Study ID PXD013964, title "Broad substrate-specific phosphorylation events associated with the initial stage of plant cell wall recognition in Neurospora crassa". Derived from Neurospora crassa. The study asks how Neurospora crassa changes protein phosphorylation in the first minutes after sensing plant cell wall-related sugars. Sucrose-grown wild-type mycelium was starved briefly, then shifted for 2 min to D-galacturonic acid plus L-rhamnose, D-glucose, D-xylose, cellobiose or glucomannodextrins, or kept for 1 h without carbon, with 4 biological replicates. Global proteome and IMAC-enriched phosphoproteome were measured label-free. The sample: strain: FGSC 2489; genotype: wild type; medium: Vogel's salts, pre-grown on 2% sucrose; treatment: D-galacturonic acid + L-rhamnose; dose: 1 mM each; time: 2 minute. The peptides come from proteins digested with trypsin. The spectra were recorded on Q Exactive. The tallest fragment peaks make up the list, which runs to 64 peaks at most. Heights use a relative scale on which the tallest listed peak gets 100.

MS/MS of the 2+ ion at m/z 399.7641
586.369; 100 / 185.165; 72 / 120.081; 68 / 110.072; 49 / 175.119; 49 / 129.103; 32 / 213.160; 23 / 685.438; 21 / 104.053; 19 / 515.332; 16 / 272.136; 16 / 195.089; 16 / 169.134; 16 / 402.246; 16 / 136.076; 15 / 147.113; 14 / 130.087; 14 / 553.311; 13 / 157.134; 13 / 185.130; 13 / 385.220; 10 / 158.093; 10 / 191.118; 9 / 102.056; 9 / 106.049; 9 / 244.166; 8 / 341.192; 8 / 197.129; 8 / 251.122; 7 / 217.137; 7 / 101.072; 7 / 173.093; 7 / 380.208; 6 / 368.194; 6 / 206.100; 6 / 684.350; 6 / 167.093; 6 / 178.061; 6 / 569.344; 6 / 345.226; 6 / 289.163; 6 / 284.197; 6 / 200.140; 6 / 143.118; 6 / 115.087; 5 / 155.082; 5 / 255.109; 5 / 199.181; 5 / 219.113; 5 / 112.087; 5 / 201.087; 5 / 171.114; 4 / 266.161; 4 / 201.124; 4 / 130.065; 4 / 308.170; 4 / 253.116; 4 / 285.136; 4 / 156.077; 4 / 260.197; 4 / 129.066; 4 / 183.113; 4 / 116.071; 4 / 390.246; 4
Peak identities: 175.119 -> y1 +R, 289.163 -> y2 +N, 402.246 -> y3 +L, 515.332 -> y4 +I, 586.369 -> y5 +A, 685.438 -> y6 +V, 213.160 -> b2 +IV, 284.197 -> b3 +A, 158.093 -> y1-NH3, 272.136 -> y2-NH3, 385.220 -> y3-NH3, 569.344 -> y5-NH3, 185.165 -> a2, 143.118 -> internal-VA-CO, 157.134 -> internal-AI-CO, 171.114 -> internal-VA, 185.130 -> internal-AI, 112.087 -> Imm-R-NH3
First choice: IVAILNR
How sure: 0.99
Also possible: none close
Calculated monoisotopic mass: 797.5123 Da; Backbone bonds with an ion: 6 of 6; Observed mass: 797.514 Da; Order taken from the database: none